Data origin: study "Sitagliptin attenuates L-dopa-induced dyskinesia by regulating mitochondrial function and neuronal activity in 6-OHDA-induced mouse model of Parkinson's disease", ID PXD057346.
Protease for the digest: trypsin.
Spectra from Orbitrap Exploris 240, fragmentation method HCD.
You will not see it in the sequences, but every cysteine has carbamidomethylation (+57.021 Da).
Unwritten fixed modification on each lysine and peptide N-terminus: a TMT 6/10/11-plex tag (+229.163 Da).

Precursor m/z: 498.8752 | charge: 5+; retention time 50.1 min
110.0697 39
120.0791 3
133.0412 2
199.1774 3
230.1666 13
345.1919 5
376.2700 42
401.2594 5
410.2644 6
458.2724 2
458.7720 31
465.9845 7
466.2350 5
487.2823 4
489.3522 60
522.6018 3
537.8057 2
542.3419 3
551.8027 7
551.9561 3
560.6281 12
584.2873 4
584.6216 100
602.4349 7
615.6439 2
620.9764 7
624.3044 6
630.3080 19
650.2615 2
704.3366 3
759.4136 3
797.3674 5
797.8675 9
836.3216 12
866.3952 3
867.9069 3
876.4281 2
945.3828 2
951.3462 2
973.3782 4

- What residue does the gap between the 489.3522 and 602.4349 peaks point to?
  Gap: 113.0827 | Match: leucine or isoleucine (L/I) | Residue mass: 113.0841

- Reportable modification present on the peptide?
  Yes, deamidation on N4.

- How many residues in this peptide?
  15 residues long.

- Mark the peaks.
  376.2700	y1
489.3522	y2
602.4349	y3
345.1919	b1
401.2594	b3++
458.7720	b4++
487.2823	b5++
551.8027	b6++
522.6018	b9+++
876.4281	b11++
584.6216	b11+++
630.3080	b12+++
110.0697	immonium H
120.0791	immonium F
133.0412	immonium C(cam)
230.1666	whole tag

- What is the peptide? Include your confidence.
  DVKN[Deamidated]GECFRADHLLK - near certain, 98%

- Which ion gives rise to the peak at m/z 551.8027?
  For m/z 551.8027, the assignment is b6++: the first 6 residues (DVKNGE), charge 2+.

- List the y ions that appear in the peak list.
  y1, y2 and y3.

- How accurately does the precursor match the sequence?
  That is an error of -10.9 ppm, since the calculated m/z is 498.8807.